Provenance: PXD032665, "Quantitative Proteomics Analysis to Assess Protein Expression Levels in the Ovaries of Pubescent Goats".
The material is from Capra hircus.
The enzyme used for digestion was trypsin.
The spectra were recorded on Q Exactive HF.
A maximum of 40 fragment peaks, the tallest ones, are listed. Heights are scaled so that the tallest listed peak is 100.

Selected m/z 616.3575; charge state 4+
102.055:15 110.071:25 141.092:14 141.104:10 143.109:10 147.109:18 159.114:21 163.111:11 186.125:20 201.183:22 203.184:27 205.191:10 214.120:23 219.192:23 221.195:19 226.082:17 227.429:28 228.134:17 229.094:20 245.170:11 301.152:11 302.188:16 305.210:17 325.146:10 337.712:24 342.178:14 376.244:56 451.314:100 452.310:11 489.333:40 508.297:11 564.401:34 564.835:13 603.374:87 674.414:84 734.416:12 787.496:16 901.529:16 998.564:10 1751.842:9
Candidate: [+304.2054]-ALNALNNLSVNVENQIK[+304.2054]
Probability: 99%
Modifications: an iTRAQ 8-plex tag on the N-terminus and an iTRAQ 8-plex tag on K17; Calculated monoisotopic mass: 2461.4114 Da; Backbone bonds with an ion: 8 of 16; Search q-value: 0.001
Peak identities:
  451.314 y1
  603.374 b3
  674.414 b4
  376.244 b1
  489.333 b2
  564.401 y2
  214.120 internal VN
  186.125 internal VN-CO
  229.094 internal NN
  228.134 internal LN
  305.210 tag ion
  901.529 b6
  787.496 b5
  102.055 E immonium
  342.178 internal LNN
  301.152 internal SVN
  998.564 b7-NH3